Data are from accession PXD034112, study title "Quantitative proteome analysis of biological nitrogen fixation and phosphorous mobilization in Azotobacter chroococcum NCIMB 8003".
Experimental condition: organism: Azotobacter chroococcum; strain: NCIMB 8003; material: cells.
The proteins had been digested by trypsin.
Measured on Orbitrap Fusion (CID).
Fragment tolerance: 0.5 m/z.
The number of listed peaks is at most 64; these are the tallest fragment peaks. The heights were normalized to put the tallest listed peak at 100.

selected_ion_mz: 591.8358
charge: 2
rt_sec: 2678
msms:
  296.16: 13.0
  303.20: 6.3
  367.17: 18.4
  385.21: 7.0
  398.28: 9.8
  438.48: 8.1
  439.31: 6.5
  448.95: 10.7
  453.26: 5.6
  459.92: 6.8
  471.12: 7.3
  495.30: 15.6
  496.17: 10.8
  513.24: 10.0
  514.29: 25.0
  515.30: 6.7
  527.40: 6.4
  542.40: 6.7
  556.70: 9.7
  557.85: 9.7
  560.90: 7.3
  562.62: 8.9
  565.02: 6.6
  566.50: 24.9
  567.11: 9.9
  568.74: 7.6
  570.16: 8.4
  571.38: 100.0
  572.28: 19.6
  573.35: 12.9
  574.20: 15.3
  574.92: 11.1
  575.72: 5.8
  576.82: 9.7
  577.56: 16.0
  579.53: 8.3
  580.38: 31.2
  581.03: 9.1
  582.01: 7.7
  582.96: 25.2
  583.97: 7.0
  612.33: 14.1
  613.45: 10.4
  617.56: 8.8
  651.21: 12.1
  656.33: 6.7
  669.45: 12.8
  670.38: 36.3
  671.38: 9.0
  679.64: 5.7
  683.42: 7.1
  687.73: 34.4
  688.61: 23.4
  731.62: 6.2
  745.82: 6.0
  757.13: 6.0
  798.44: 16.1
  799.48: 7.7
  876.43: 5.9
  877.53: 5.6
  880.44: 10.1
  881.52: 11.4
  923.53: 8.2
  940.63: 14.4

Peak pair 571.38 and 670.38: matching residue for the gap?
Taking the difference yields 99.00, in agreement with valine (V), residue mass 99.07.

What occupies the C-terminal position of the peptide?
Arginine (R)

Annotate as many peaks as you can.
y5 571.38 | y6 670.38 | prec-H2O++ 582.96 | y4 514.29 | y5 iso1 572.28 | b4-H2O 367.17 | y7 798.44 | b5-H2O 495.30 | y9 940.63 | b6 612.33 | b3-H2O 296.16 | b7 669.45 | b5 513.24 | y6 iso1 671.38 | y9-NH3 923.53 | y7 iso1 799.48 | b4 385.21 | y4 iso1 515.30 | y10++ 527.40

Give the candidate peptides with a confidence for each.
EIAAQVGPELR (prob. 99%)